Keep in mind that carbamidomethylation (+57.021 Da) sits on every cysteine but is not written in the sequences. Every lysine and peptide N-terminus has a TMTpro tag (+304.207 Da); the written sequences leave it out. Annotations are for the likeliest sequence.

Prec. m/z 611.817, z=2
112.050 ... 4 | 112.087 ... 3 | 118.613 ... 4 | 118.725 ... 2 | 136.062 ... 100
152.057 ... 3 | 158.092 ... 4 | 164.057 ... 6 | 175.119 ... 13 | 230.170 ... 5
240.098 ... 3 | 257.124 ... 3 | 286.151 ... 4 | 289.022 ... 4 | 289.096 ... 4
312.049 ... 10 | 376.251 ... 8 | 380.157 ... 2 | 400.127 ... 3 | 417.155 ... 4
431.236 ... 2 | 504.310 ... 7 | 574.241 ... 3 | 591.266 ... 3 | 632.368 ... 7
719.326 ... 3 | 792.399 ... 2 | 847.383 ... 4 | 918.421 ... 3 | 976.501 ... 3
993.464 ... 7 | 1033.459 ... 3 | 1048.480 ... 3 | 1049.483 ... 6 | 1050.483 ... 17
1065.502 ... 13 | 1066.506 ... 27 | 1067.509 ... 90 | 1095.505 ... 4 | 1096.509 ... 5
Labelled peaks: {"y1": 175.119, "y3": 431.236, "y4": 591.266, "y5": 719.326, "y6": 847.383, "b1": 376.251, "b2": 504.310, "b3": 632.368, "b4": 792.399, "y1-NH3": 158.092, "y2-NH3": 286.151, "y4-NH3": 574.241, "Imm-R-NH3": 112.087}
Possible sequences: {"AQQCQQR": "99%"}
Modifications: only the fixed ones
Monoisotopic mass: 1221.6209 Da
Bond coverage: 5 of 6
Organism: Homo sapiens
Neutral mass: 1221.619 Da

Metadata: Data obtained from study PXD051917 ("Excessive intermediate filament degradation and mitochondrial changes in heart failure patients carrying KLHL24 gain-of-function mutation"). Species: Homo sapiens. The proteins had been digested by trypsin. Recorded with HCD fragmentation (instrument: Orbitrap Exploris 480).